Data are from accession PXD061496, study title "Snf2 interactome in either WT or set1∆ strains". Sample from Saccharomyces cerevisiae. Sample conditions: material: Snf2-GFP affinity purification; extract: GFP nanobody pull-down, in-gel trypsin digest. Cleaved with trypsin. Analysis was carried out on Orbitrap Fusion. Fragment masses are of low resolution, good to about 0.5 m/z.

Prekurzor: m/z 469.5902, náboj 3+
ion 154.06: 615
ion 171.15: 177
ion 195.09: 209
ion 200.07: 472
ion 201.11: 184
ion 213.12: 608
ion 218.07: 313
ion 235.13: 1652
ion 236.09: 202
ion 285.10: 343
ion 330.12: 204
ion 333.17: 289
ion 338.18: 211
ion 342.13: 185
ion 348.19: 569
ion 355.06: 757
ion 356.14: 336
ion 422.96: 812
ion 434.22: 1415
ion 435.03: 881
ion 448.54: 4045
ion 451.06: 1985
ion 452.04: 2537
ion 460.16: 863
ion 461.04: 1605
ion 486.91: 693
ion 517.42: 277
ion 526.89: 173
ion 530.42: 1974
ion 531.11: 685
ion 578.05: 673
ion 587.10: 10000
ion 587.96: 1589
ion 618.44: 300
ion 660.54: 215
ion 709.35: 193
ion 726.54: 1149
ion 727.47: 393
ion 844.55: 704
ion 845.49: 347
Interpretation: SM(+15.99)LSKPETLSIGK
P(correct): 99%
Next best: n/a
Mods: oxidation on M2
Chemical formula: C60H107N15O21S
Theoretical neutral mass: 1405.7487 Da
Precursor error: +0.1 ppm
Matched intensity: 43%
Backbone bonds with an ion: 6 of 12
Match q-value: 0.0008
Residues the ladder does not order: S1-M2, P6-E7, L9-K13
Fragment assignments:
- 517.42: y5
- 618.44: y6
- 844.55: y8
- 422.96: y8^2
- 486.91: y9^2
- 530.42: y10^2
- 587.10: y11^2
- 235.13: b2
- 348.19: b3
- 330.12: b3-18
- 845.49: y8 iso1